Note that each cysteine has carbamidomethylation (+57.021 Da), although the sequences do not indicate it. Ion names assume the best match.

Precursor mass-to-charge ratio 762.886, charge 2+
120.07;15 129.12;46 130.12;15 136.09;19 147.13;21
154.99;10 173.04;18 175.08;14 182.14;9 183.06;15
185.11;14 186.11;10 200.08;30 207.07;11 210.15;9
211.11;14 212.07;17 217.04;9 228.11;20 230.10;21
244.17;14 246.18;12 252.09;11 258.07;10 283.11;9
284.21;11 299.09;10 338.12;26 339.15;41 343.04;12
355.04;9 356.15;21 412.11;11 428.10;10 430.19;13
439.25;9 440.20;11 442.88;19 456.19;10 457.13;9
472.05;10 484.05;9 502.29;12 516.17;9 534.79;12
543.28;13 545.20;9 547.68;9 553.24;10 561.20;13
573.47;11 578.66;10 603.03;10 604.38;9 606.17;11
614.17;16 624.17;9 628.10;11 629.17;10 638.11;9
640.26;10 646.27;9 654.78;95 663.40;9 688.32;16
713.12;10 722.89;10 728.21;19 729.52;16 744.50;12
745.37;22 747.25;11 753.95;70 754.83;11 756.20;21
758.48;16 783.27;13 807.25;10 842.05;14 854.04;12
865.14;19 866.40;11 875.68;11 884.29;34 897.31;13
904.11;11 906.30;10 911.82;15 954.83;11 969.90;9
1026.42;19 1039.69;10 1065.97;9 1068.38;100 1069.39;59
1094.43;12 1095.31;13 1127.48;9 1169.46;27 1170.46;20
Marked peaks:
| m/z | ion |
|---|---|
| 175.08 | y1+ |
| 343.04 | y3+ |
| 430.19 | y4+ |
| 688.32 | y6+ |
| 884.29 | y8+ |
| 442.88 | y8++ |
| 1068.38 | y10+ |
| 1169.46 | y11+ |
| 228.11 | b2+ |
| 356.15 | b3+ |
| 1095.31 | b10+ |
| 210.15 | b2-H2O+ |
| 211.11 | b2-NH3+ |
| 338.12 | b3-H2O+ |
| 339.15 | b3-NH3+ |
| 439.25 | b4-H2O+ |
| 440.20 | b4-NH3+ |
| 624.17 | b6-NH3+ |
| 200.08 | a2+ |
| 753.95 | parent-H2O++ |
| 1069.39 | y10+ isotope |
| 1170.46 | y11+ isotope |
Peptide: QVQTPSPVEESAPR (confidence 99%)
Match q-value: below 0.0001; Protein's organism: Drosophila melanogaster; Observed mass: 1523.757 Da; Order not fixed by the main ion series: Q1-V2, P5-S6, P7-V8, A12-P13

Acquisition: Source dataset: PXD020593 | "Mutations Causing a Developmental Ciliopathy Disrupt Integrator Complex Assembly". Organisms in this study: Drosophila melanogaster and Homo sapiens. The sample: strain: S2. Protease: trypsin. The peptides were measured on Orbitrap Fusion. MS2 resolution: low (0.5 m/z tolerance).